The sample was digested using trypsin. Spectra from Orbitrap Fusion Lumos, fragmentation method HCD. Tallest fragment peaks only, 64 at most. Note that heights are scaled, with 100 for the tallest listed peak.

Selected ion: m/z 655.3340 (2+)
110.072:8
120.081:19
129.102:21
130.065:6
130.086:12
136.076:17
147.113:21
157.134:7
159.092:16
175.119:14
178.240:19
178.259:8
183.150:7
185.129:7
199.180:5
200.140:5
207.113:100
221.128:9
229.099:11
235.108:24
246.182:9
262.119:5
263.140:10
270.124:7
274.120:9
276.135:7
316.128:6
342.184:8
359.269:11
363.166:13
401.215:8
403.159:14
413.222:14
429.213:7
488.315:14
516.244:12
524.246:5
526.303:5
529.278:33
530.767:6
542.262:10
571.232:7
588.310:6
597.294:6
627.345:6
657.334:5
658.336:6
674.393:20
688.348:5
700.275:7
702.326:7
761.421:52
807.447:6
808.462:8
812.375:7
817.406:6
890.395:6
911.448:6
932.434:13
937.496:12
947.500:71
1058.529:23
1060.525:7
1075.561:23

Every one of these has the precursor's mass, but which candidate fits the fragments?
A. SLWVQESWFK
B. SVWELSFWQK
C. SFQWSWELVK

Answer: C (SFQWSWELVK). Matched fragment ions of the b and y series: 1 for A, 2 for B and 10 for C.

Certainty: very strong, 99%
Peak assignments: imm F = 120.081, y1-H2O = 129.102, y1-NH3 = 130.086, y1 = 147.113, imm W = 159.092, a2 = 207.113, b2 = 235.108, y2 = 246.182, int(WS) = 274.120, int(FQ) = 276.135, int(WE) = 316.128, y3 = 359.269, b3 = 363.166, int(SWE) = 403.159, int(WEL) = 429.213, y4 = 488.315, int(SWEL) = 516.244, y8-H2O(2+) = 529.278, y5 = 674.393, y6 = 761.421, y7 = 947.500, y8-NH3 = 1058.529, y8 = 1075.561